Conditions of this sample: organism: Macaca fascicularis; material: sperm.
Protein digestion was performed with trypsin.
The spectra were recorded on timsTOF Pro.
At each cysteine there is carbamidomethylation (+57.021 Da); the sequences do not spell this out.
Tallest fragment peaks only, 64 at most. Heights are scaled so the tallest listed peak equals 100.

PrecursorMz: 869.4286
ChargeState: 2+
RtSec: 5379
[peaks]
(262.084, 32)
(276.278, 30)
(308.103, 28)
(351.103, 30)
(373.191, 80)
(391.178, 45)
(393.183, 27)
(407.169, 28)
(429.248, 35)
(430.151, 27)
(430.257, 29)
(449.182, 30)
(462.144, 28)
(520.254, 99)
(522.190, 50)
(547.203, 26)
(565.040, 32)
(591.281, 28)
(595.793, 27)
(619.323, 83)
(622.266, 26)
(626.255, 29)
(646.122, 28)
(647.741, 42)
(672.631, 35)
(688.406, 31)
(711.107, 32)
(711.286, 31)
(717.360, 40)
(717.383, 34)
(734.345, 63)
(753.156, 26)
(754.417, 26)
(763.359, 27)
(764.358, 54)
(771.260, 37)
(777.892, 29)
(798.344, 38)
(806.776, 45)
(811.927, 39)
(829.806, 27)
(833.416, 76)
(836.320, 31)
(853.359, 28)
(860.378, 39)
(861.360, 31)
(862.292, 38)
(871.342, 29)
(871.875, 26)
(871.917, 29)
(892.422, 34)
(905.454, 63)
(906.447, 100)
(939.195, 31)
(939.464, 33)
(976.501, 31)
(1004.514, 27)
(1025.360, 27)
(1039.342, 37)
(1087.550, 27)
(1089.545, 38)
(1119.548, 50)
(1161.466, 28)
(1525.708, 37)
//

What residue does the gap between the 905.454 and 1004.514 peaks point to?
Observed difference: 99.060. Matching residue: valine (V). Residue mass: 99.068.

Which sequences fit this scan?
VICFVDVSTLNVEDK
Conf.: 99%

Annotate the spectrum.
y3 391.178 | y6 717.383 | y8 905.454 | y9 1004.514 | y10 1119.548 | y13 1525.708 | y13++ 763.359 | b3 373.191 | b4 520.254 | b5 619.323 | b6 734.345 | b7 833.416 | int. CFV 407.169

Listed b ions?
b3, b4, b5, b6 and b7.

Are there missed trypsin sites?
No, none.